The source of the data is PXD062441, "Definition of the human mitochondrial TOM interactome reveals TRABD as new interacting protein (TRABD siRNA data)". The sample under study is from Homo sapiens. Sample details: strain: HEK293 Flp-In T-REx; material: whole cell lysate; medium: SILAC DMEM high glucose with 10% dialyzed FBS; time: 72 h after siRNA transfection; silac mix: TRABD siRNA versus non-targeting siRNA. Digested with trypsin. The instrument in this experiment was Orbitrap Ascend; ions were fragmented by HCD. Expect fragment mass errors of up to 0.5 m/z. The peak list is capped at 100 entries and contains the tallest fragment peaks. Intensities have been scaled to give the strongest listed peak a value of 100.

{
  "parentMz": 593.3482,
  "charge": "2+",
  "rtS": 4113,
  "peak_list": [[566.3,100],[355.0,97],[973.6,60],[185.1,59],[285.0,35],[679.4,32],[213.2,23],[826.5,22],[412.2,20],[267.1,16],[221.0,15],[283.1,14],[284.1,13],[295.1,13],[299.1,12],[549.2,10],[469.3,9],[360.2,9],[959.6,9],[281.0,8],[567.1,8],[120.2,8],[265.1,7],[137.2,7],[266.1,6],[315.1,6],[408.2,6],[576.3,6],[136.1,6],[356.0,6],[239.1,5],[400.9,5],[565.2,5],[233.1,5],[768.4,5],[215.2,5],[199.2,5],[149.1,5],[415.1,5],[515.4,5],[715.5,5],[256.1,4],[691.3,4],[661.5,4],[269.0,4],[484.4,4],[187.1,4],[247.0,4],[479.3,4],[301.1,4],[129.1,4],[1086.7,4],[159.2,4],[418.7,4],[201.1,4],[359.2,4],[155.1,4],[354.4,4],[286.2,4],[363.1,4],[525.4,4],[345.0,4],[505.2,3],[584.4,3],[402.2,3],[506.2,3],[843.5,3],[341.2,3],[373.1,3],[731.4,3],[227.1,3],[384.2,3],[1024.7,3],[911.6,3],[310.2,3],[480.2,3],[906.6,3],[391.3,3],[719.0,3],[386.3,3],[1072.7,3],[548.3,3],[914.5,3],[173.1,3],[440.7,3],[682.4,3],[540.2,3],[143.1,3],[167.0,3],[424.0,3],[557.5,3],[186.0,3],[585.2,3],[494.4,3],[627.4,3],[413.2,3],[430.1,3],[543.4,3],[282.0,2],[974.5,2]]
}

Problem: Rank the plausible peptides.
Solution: VIFFLPWQK[+8.0142]
Estimated probability: 99%
Not ruled out: none close

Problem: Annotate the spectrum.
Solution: y1 (155.1), y2 (283.1), y3 (469.3), y4 (566.3), y5 (679.4), y6 (826.5), y7 (973.6), y8 (1086.7), b2 (213.2), b3 (360.2), y1-H2O (137.2), y2-H2O (265.1), y4-NH3 (549.2), a2 (185.1), imm(W) (159.2), y7 M+1 (974.5)

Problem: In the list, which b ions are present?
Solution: b2 and b3.

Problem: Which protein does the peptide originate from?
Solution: Glycerol-3-phosphate dehydrogenase, mitochondrial (GPD2, P43304), residues 340 to 348.

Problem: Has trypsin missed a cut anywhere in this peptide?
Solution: None.

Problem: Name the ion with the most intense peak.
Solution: It is y4 at m/z 566.3: the last 4 residues (PWQK), charge 1+.